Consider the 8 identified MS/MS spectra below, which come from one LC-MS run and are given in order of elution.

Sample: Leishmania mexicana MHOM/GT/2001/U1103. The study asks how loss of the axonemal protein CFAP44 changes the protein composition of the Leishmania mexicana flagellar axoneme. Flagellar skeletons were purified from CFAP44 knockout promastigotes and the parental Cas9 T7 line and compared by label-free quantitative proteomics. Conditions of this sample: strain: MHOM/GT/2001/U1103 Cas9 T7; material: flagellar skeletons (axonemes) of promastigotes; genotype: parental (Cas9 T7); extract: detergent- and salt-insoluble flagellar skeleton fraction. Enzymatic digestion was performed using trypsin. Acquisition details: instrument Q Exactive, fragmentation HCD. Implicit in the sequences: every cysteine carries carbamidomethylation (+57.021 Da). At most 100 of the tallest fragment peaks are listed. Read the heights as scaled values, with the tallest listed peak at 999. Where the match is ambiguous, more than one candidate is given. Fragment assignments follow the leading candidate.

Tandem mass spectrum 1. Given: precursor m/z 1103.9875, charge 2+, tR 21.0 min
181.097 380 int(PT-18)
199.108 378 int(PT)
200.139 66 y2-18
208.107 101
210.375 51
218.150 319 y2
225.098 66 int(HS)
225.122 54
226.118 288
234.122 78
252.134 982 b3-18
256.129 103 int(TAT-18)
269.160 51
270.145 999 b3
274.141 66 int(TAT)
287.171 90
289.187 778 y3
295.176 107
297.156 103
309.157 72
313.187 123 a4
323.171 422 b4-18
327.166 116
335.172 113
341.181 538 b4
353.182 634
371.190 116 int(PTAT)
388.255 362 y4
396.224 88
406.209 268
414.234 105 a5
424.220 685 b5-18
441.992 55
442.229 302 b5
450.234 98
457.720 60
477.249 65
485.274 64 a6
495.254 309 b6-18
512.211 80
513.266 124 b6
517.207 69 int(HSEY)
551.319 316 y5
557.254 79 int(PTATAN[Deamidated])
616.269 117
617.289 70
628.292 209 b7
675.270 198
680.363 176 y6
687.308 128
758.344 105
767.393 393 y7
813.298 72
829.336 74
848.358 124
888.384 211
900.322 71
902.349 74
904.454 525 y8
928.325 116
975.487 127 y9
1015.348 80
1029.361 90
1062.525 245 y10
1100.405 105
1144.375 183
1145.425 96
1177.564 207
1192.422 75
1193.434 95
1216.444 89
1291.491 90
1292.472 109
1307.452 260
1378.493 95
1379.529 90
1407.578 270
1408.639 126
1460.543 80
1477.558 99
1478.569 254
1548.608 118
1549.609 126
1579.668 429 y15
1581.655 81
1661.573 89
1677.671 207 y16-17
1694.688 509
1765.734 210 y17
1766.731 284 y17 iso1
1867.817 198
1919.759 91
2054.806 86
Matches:
  APTATAN[Deamidated]GDCANSAHSEYVAAK (98%)
Chemical formula: C90H139N27O36S | Precursor mass error: +0.3 ppm | Precursor neutral mass: 2205.960 Da | Stretches of unproven order: A1-T3, G8-N12, A21-K22

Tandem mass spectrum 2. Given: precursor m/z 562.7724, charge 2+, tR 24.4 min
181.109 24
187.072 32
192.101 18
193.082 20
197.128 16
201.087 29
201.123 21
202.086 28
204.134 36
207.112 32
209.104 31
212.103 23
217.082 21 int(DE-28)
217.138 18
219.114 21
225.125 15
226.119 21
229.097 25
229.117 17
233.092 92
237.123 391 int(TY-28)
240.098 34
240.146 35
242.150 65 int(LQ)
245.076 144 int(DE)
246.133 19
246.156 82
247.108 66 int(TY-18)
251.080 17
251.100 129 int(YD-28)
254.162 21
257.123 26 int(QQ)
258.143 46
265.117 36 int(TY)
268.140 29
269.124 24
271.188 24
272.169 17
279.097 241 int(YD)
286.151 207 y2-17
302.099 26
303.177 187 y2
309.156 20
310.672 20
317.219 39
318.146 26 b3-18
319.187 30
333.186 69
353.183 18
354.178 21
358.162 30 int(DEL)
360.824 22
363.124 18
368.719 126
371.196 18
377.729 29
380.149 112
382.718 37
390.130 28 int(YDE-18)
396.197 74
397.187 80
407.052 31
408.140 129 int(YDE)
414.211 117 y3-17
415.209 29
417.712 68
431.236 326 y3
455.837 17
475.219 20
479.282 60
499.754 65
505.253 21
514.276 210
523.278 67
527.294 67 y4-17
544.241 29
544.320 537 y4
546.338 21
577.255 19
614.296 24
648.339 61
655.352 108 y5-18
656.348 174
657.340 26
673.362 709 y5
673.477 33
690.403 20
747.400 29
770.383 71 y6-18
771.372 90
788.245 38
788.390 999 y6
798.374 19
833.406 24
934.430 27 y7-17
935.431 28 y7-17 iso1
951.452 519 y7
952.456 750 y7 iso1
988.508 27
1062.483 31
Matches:
  ATYDELQQR via the M+1 peak (99%)
Chemical formula: C47H74N14O18 | Precursor neutral mass: 1123.530 Da (M+1 peak) | Stretches of unproven order: A1-T2, Q8-R9

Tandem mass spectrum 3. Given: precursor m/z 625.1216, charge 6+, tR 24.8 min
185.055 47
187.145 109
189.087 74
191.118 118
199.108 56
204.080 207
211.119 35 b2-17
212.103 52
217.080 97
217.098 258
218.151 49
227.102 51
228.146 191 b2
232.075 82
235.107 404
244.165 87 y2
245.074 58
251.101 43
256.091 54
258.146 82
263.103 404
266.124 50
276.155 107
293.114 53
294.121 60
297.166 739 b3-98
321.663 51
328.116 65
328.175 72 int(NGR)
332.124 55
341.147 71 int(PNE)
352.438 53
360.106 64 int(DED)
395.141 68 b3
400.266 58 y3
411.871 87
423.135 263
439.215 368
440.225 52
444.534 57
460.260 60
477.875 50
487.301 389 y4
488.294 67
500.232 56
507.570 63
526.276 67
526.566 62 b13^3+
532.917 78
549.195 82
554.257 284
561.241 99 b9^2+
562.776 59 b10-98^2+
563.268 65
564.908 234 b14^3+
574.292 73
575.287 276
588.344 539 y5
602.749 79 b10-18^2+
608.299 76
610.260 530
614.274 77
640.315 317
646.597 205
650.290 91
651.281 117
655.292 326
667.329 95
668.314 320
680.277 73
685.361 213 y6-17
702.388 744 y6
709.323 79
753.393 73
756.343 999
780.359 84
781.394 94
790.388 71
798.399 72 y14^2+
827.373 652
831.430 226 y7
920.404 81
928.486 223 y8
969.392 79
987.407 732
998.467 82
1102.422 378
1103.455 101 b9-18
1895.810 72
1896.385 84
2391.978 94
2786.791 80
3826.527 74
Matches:
  RAS[Phospho]PMNRNNTHAFDEDTLNGRPNEPENTSRPK (90%)
Chemical formula: C149H238N53O57PS | Precursor mass error: +1.3 ppm | Precursor neutral mass: 3744.686 Da | Stretches of unproven order: R1-A2, P4-N9, T10-F13, E15-L18, N19-E24, P31-K32

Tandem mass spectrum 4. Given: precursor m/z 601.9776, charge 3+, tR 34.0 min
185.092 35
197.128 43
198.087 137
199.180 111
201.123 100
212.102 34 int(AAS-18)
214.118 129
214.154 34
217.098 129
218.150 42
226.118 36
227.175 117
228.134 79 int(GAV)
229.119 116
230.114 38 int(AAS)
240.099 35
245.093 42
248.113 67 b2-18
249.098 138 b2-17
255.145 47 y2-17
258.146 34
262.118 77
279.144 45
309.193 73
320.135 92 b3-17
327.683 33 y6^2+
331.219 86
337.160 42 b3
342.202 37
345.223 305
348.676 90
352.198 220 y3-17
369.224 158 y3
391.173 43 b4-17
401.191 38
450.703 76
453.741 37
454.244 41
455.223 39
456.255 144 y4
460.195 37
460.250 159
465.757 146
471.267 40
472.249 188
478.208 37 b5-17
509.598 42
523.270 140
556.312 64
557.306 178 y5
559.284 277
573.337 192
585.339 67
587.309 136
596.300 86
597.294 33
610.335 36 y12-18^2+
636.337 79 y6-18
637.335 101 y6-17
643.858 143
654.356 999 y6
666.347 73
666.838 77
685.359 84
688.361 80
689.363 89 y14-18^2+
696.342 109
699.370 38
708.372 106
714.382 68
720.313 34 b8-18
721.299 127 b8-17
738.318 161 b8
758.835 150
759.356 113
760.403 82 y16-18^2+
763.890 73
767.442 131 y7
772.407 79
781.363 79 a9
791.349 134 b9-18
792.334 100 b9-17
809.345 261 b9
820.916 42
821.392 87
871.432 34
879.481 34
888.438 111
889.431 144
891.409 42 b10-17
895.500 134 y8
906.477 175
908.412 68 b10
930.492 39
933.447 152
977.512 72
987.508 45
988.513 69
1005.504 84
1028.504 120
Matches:
  QHAASADGAVQLPTSPPR via the M+1 peak (99%)
Chemical formula: C76H123N25O26 | Precursor neutral mass: 1802.911 Da (M+1 peak) | Stretches of unproven order: Q1-A3, A4-G8, P16-R18

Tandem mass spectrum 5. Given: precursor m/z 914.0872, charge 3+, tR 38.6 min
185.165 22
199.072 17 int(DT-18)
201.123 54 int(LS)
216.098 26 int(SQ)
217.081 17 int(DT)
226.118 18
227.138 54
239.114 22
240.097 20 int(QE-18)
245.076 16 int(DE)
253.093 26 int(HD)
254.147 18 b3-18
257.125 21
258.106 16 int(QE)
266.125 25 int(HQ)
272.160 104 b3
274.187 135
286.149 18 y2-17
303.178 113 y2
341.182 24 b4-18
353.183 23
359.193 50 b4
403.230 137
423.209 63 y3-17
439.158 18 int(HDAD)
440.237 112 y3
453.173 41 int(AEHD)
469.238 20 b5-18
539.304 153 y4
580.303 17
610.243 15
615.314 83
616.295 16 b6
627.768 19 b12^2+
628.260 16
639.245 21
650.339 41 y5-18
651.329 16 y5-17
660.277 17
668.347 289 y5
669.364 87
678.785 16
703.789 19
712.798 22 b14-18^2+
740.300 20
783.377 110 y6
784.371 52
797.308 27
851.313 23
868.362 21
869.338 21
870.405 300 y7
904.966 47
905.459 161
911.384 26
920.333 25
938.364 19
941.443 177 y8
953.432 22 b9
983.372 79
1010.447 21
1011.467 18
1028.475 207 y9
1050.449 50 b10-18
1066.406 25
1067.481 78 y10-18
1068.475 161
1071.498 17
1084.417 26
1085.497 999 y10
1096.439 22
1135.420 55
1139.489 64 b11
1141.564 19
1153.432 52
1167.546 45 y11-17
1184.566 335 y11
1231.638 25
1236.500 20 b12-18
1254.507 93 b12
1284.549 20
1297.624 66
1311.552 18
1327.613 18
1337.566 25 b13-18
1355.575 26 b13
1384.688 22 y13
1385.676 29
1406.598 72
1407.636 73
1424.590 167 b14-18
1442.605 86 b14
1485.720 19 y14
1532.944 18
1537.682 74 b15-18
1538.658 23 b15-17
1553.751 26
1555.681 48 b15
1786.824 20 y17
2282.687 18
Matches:
  SALSQEAEHDADTSLVGSASDEVHQR via the M+1 peak (98%)
Chemical formula: C110H175N35O47 | Precursor neutral mass: 2739.240 Da (M+1 peak) | Stretches of unproven order: S1-L3, Q5-E6, A7-H9, D10-A11, Q25-R26

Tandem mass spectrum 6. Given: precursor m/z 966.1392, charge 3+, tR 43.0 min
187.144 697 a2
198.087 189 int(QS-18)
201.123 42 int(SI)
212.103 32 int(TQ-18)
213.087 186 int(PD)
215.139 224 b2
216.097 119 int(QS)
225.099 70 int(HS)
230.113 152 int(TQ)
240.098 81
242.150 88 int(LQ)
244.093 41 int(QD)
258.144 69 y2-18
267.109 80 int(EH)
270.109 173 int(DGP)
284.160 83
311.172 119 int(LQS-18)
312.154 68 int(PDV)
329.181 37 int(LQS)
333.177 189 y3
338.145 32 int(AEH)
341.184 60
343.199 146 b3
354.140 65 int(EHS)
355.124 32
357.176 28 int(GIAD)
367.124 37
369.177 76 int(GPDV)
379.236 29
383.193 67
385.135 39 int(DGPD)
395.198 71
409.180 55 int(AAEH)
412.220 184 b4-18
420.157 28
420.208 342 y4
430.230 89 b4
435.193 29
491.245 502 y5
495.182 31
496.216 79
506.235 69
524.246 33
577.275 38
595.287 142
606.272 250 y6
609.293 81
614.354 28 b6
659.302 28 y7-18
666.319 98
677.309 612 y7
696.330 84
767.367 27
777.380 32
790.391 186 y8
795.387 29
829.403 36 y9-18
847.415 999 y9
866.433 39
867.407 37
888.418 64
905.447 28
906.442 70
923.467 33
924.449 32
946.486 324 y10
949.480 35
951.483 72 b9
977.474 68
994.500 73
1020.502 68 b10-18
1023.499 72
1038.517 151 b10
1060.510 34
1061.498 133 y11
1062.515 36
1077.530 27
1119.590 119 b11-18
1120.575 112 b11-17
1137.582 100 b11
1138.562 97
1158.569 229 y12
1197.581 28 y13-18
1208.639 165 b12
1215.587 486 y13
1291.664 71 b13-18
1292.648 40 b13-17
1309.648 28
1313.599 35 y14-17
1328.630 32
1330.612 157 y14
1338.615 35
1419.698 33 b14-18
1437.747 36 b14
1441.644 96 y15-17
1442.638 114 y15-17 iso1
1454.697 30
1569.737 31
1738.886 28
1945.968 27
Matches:
  TLQSIAAEHSVATQQDGPDVGIADASGEK via the M+1 peak (98%)
Chemical formula: C120H195N35O48 | Precursor neutral mass: 2895.396 Da (M+1 peak) | Stretches of unproven order: T1-L2, I5-A6, A7-H9, T13-Q14, G27-K29

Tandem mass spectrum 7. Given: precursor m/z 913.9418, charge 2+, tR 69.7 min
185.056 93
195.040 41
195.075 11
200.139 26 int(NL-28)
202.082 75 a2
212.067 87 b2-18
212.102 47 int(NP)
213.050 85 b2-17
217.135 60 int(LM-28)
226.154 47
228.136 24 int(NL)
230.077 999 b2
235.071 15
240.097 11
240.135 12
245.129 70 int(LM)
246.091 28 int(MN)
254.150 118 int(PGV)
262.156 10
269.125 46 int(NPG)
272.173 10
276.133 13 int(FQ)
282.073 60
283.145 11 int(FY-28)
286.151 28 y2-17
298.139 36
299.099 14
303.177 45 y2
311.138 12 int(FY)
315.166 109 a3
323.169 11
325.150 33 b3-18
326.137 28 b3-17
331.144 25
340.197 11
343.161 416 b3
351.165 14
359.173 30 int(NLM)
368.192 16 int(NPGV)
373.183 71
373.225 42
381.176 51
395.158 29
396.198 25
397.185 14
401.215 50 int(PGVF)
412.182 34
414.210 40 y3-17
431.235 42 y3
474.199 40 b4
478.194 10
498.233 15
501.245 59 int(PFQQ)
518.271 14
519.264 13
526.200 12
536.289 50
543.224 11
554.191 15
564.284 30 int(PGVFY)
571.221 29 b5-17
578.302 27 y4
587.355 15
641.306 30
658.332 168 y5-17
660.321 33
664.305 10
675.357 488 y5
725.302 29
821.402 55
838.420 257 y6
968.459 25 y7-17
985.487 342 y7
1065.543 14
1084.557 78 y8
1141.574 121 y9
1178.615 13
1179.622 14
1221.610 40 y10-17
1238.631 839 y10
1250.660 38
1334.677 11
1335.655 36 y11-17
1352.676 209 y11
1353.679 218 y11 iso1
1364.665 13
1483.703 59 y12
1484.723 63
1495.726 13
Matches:
  DNLMNPGVFYPFQQR via the M+1 peak (99%)
Chemical formula: C83H120N22O23S | Precursor neutral mass: 1825.869 Da (M+1 peak) | Stretches of unproven order: D1-N2, Q14-R15

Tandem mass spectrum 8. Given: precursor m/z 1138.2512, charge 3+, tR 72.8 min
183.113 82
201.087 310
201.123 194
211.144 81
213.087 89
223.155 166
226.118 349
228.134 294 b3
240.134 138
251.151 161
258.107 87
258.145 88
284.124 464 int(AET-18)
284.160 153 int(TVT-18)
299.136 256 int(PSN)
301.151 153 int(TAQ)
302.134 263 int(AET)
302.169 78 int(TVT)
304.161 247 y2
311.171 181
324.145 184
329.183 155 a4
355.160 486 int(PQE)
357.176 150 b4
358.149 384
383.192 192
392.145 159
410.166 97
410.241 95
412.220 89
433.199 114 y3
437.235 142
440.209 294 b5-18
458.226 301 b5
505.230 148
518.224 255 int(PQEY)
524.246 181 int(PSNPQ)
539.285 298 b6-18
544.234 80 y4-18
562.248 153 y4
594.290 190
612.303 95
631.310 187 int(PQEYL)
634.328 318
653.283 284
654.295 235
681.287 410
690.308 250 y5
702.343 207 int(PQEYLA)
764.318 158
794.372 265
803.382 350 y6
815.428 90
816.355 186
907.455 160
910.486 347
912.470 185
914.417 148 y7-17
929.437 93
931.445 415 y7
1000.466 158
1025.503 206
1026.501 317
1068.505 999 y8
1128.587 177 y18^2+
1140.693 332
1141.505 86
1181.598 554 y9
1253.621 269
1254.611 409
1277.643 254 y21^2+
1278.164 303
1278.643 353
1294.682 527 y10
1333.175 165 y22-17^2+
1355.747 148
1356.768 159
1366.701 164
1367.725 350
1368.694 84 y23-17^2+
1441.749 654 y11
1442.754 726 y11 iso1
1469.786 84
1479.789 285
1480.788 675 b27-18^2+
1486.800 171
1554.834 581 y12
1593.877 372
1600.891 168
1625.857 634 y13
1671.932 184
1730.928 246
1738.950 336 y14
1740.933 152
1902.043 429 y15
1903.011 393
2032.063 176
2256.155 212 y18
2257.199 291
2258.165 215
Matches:
  GVAETVTAQPSNPQEYLALFLLHQLQEEER via the M+2 peak (95%)
Chemical formula: C151H236N40O50 | Precursor neutral mass: 3411.732 Da (M+2 peak) | Stretches of unproven order: G1-A3, V6-Q9, P10-N12, P13-E15, E29-R30